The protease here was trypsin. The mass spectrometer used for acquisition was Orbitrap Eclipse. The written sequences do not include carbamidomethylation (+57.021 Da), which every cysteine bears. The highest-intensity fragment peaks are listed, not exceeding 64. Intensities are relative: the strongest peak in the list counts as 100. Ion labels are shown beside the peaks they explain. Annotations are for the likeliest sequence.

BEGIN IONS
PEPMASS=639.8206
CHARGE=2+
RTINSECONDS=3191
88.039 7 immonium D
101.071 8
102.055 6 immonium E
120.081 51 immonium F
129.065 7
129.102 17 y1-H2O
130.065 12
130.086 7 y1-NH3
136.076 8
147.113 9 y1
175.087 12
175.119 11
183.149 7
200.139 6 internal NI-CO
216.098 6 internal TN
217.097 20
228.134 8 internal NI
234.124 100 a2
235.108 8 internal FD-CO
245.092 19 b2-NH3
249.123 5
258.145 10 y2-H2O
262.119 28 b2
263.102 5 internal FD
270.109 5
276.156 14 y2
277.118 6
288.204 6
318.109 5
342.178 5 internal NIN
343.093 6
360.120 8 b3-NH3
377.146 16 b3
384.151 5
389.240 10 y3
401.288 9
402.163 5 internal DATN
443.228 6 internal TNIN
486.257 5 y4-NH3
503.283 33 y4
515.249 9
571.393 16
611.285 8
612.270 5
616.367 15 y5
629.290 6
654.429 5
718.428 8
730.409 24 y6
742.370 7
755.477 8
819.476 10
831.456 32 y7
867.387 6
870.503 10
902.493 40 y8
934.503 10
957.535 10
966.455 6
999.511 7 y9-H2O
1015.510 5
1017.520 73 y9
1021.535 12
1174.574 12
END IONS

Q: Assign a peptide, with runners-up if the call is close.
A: NFDATNINIEK [0.99]
Likely interfering peptide: GAESDTM[Oxidation]GLLLR (2+, m/z 639.82): b2 129.065; y1 175.119; y2 288.204; y3 401.288; y5 571.393; y6 718.428; y7 819.476; y8 934.503; y9 1021.535